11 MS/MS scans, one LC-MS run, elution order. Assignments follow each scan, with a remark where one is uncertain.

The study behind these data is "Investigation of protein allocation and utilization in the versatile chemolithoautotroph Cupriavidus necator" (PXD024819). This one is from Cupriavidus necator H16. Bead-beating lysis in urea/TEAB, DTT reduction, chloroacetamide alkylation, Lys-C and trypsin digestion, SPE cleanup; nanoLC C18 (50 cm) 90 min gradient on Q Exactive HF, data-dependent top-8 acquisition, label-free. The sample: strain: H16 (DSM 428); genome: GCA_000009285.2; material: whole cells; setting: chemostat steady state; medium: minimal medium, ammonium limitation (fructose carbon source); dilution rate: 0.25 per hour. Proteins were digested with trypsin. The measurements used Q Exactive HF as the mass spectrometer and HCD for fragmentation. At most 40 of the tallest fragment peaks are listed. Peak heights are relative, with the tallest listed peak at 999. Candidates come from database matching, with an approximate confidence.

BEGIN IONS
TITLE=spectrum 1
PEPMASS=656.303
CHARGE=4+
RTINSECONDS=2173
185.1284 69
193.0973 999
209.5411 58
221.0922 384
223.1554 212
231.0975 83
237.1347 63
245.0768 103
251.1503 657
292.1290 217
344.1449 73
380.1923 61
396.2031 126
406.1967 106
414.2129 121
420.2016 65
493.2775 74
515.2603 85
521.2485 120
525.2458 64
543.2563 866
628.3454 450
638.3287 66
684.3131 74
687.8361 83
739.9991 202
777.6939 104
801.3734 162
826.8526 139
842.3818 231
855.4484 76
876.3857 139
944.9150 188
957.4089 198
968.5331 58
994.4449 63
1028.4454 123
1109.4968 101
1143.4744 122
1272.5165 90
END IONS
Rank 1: GYAITEVHVSVGHEDAN(deam)GTYTMNR
Reliability: confident, 99%
Fragment ions: 420.20 -> y3, 521.25 -> y4, 684.31 -> y5, 842.38 -> y7, 957.41 -> y8, 1028.45 -> y9, 1143.47 -> y10, 1272.52 -> y11, 826.85 -> y15^2, 876.39 -> y16^2, 944.92 -> y17^2, 994.44 -> y18^2, 1109.50 -> y20^2, 740.00 -> y20^3, 777.69 -> y21^3, 801.37 -> y22^3, 221.09 -> b2, 292.13 -> b3, 193.10 -> a2, 185.13 -> AI internal, 231.10 -> TE internal, 237.13 -> VH internal, 245.08 -> ED internal

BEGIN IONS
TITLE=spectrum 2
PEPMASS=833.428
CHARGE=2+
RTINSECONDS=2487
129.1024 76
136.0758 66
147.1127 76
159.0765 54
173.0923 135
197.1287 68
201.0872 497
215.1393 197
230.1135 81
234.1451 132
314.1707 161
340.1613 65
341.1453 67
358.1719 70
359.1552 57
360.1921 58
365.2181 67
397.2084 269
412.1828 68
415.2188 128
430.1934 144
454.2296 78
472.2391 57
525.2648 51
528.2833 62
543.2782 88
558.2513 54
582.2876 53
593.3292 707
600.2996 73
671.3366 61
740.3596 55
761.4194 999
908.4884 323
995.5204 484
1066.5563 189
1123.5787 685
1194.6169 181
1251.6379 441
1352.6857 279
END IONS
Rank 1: AEITGAGASFPAPVYSK
Reliability: confident, 99%
Fragment ions: 147.11 -> y1, 234.15 -> y2, 397.21 -> y3, 593.33 -> y5, 761.42 -> y7, 908.49 -> y8, 995.52 -> y9, 1066.56 -> y10, 1123.58 -> y11, 1194.62 -> y12, 1251.64 -> y13, 1352.69 -> y14, 201.09 -> b2, 314.17 -> b3, 415.22 -> b4, 472.24 -> b5, 543.28 -> b6, 600.30 -> b7, 671.34 -> b8, 129.10 -> y1-H2O, 454.23 -> b5-H2O, 525.26 -> b6-H2O, 582.29 -> b7-H2O, 740.36 -> b9-H2O, 173.09 -> a2, 159.08 -> TG internal, 197.13 -> PV internal, 215.14 -> IT internal, 230.11 -> TGA internal, 360.19 -> PVY internal, 365.22 -> PAPV internal, 528.28 -> PAPVY internal, 136.08 -> immonium Y

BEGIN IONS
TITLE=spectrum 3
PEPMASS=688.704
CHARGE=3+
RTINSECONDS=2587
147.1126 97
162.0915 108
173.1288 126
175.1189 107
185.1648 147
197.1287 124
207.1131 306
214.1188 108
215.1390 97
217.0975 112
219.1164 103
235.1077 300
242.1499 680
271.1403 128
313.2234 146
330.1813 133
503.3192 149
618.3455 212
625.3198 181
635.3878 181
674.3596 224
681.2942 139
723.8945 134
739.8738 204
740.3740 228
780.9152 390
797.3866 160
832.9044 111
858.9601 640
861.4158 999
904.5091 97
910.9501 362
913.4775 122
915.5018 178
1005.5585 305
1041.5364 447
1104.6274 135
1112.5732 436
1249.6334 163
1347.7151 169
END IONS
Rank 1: FSLGVNVNEVTTGKN(deam)GVTVK
Reliability: confident, 98%
Fragment ions: 147.11 -> y1, 503.32 -> y5, 618.35 -> y6, 904.51 -> y9, 1005.56 -> y10, 1104.63 -> y11, 1347.72 -> y13, 674.36 -> y13^2, 780.92 -> y15^2, 858.96 -> y17^2, 915.50 -> y18^2, 235.11 -> b2, 215.14 -> y4-NH3^2, 217.10 -> b2-H2O, 330.18 -> b3-H2O, 1041.54 -> b10-H2O, 207.11 -> a2, 214.12 -> VN internal, 271.14 -> GVN internal

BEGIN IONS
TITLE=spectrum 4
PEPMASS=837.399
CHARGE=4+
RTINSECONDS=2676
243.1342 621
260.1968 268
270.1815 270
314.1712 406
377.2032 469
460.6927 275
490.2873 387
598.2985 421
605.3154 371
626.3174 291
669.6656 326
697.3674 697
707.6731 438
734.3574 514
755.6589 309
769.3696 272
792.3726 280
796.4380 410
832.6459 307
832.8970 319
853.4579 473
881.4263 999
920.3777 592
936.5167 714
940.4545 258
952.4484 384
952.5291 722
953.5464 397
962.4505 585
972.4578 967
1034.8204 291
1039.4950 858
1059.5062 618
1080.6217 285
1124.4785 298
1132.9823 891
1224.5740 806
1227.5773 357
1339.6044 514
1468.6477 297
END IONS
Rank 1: TDKGEM(ox)QNPPIPVYDTSGPYSDPDVHIDLK selected as M+2
Reliability: possible, 60%
Fragment ions: 260.20 -> y2, 936.52 -> y8, 1059.51 -> y19^2, 920.38 -> b8, 460.69 -> b8^2, 1227.58 -> b11, 952.45 -> y17-H2O^2, 832.65 -> precursor-NH3^4, 832.90 -> precursor-NH3^4 M+1

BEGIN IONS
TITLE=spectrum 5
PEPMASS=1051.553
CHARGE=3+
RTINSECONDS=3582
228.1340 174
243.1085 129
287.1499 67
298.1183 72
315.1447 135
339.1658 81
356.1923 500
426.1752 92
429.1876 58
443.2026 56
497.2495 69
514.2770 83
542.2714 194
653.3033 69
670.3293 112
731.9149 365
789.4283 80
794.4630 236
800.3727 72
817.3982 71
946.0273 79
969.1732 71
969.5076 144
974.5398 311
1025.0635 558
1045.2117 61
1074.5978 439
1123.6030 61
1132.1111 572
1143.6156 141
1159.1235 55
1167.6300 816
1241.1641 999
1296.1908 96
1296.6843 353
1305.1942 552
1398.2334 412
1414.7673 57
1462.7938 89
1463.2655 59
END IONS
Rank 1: LNQWQFADVTGSLIDQLGVRDHAAGVALR selected as M+2
Reliability: probable, 90%
Fragment ions: 794.46 -> y8, 731.91 -> y14^2, 789.43 -> y15^2, 946.03 -> y18^2, 974.54 -> y19^2, 1025.06 -> y20^2, 1074.60 -> y21^2, 1132.11 -> y22^2, 1167.63 -> y23^2, 1241.16 -> y24^2, 1305.19 -> y25^2, 1398.23 -> y26^2, 228.13 -> b2, 356.19 -> b3, 542.27 -> b4, 670.33 -> b5, 817.40 -> b6, 1123.60 -> y22-NH3^2, 1159.12 -> y23-NH3^2, 1296.19 -> y25-H2O^2, 1296.68 -> y25-NH3^2, 339.17 -> b3-NH3, 653.30 -> b5-NH3, 800.37 -> b6-NH3, 514.28 -> a4, 1045.21 -> precursor-NH3^3, 243.11 -> NQ internal, 287.15 -> QW-CO internal, 315.14 -> QW internal, 429.19 -> NQW internal, 443.20 -> QWQ internal

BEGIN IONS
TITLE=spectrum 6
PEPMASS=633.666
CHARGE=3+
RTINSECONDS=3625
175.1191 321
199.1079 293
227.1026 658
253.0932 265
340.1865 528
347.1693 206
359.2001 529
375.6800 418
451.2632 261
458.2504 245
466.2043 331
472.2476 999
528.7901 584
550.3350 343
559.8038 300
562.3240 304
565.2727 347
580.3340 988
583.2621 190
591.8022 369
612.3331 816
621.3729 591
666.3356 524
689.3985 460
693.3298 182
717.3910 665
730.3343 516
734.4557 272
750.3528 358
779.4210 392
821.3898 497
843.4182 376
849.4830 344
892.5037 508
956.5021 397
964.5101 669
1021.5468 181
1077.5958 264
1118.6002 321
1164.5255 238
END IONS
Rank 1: HGVGDVQGALDDLAVYLR selected as M+1
Reliability: confident, 99%
Fragment ions: 175.12 -> y1, 451.26 -> y3, 550.34 -> y4, 621.37 -> y5, 734.46 -> y6, 849.48 -> y7, 964.51 -> y8, 1077.60 -> y9, 466.20 -> b5, 565.27 -> b6, 693.33 -> b7, 347.17 -> b7^2, 750.35 -> b8, 375.68 -> b8^2, 821.39 -> b9, 1164.53 -> b12

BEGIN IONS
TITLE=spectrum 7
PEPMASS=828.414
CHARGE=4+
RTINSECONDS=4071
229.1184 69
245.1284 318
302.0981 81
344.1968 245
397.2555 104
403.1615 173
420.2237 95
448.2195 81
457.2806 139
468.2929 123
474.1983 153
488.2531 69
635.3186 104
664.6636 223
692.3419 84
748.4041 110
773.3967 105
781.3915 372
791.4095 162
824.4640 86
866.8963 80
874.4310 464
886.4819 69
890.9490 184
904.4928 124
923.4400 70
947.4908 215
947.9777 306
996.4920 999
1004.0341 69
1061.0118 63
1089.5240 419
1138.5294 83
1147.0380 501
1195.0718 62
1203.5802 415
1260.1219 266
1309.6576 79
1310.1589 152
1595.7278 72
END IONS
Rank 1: GVFGSPFVIIDGEPFWGFDRFDQVEAHLK selected as M+1
Reliability: confident, 99%
Fragment ions: 397.26 -> y3, 468.29 -> y4, 824.46 -> y7, 781.39 -> y13^2, 874.43 -> y14^2, 996.49 -> y16^2, 664.66 -> y16^3, 1061.01 -> y17^2, 1089.52 -> y18^2, 1147.04 -> y19^2, 1203.58 -> y20^2, 1260.12 -> y21^2, 1309.66 -> y22^2, 448.22 -> b5, 692.34 -> b7, 791.41 -> b8, 904.49 -> b9, 1138.53 -> y19-NH3^2, 1195.07 -> y20-NH3^2, 773.40 -> b8-H2O, 886.48 -> b9-H2O, 420.22 -> a5, 229.12 -> ID internal, 245.13 -> PF internal, 302.10 -> DGE internal, 344.20 -> PFV internal, 457.28 -> PFVI internal, 1310.16 -> y22^2 M+1

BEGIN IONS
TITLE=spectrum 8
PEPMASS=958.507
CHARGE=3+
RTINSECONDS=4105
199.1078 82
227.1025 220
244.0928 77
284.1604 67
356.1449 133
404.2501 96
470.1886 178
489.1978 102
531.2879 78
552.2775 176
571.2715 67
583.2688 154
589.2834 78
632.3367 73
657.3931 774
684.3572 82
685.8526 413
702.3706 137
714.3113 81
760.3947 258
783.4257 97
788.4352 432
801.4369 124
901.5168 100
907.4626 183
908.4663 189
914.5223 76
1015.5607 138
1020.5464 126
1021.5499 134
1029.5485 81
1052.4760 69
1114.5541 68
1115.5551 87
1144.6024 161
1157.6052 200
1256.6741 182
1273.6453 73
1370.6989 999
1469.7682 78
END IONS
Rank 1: TSITGEIVLDQVFVPEENIMPGVSGLK selected as M+1
Reliability: confident, 99%
Fragment ions: 404.25 -> y4, 657.39 -> y7, 788.44 -> y8, 901.52 -> y9, 1015.56 -> y10, 1144.60 -> y11, 1273.65 -> y12, 1370.70 -> y13, 685.85 -> y13^2, 1469.77 -> y14, 589.28 -> b6, 702.37 -> b7, 801.44 -> b8, 914.52 -> b9, 1029.55 -> b10, 1157.61 -> b11, 1256.67 -> b12, 284.16 -> b3-H2O, 571.27 -> b6-H2O, 684.36 -> b7-H2O, 783.43 -> b8-H2O, 199.11 -> PE-CO internal, 227.10 -> PE internal, 244.09 -> DQ internal, 356.14 -> PEE internal, 470.19 -> PEEN internal, 583.27 -> PEENI internal, 714.31 -> PEENIM internal

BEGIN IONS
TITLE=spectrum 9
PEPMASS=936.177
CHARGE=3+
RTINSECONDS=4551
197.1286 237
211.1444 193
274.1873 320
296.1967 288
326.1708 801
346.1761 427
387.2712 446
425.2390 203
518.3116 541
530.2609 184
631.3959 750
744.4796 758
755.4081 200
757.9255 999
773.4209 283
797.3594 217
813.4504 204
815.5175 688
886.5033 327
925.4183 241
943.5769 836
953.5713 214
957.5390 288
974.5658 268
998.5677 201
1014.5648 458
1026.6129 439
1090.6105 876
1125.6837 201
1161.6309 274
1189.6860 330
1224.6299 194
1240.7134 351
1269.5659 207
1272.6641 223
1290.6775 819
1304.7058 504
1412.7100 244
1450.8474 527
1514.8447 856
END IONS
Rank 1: EYGKPVVIAGFEPLDVM(ox)QAILMLVR selected as M+2
Reliability: confident, 99%
Fragment ions: 274.19 -> y2, 387.27 -> y3, 518.31 -> y4, 631.40 -> y5, 744.48 -> y6, 815.52 -> y7, 943.58 -> y8, 1090.61 -> y9, 1189.69 -> y10, 1304.71 -> y11, 1514.84 -> y13, 757.93 -> y13^2, 773.42 -> b7, 886.50 -> b8, 957.54 -> b9, 1014.56 -> b10, 1161.63 -> b11, 1290.68 -> b12, 1026.61 -> y9-CH4SO, 1125.68 -> y10-CH4SO, 1240.71 -> y11-CH4SO, 1450.85 -> y13-CH4SO, 755.41 -> b7-H2O, 1272.66 -> b12-H2O, 197.13 -> PV internal, 211.14 -> PL internal, 296.20 -> PVV internal, 326.17 -> PLD internal, 425.24 -> PLDV internal

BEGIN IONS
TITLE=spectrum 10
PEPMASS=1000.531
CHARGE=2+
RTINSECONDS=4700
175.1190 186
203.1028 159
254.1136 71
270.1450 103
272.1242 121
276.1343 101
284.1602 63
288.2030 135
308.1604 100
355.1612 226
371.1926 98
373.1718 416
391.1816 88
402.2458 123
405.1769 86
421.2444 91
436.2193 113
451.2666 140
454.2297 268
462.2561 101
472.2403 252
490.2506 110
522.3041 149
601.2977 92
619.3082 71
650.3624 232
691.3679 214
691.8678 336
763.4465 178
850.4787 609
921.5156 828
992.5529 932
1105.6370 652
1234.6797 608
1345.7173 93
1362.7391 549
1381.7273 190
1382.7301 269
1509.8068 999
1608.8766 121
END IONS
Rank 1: TTSTVFQELAASIQAYLR selected as M+1
Reliability: confident, 99%
Fragment ions: 175.12 -> y1, 288.20 -> y2, 451.27 -> y3, 522.30 -> y4, 650.36 -> y5, 763.45 -> y6, 850.48 -> y7, 921.52 -> y8, 992.55 -> y9, 1105.64 -> y10, 1234.68 -> y11, 1362.74 -> y12, 1509.81 -> y13, 1608.88 -> y14, 203.10 -> b2, 391.18 -> b4, 490.25 -> b5, 1345.72 -> y12-NH3, 272.12 -> b3-H2O, 373.17 -> b4-H2O, 472.24 -> b5-H2O, 619.31 -> b6-H2O, 462.26 -> a5, 276.13 -> FQ internal, 371.19 -> QEL internal, 405.18 -> FQE internal

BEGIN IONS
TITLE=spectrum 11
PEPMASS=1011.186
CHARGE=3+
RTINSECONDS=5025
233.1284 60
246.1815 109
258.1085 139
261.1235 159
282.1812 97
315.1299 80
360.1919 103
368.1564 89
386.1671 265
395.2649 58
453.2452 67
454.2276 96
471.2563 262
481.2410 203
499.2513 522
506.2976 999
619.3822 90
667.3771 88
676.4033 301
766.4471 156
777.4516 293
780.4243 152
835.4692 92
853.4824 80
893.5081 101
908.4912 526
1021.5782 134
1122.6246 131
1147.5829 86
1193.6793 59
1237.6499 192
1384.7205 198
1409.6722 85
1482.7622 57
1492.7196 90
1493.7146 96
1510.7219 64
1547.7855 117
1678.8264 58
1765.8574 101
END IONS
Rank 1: GAGEAIPALLSGQVSMYFDTIMTGLPYVK selected as M+2
Reliability: confident, 99%
Fragment ions: 246.18 -> y2, 506.30 -> y4, 619.38 -> y5, 676.40 -> y6, 777.45 -> y7, 908.49 -> y8, 1021.58 -> y9, 1122.62 -> y10, 1237.65 -> y11, 1384.72 -> y12, 1547.79 -> y13, 1678.83 -> y14, 1765.86 -> y15, 315.13 -> b4, 386.17 -> b5, 499.25 -> b6, 780.42 -> b9, 893.51 -> b10, 1482.76 -> b16, 368.16 -> b5-H2O, 481.24 -> b6-H2O, 471.26 -> a6, 233.13 -> PY-CO internal, 258.11 -> AGE internal, 261.12 -> PY internal, 282.18 -> AIP internal, 360.19 -> PYV internal, 395.26 -> IPAL internal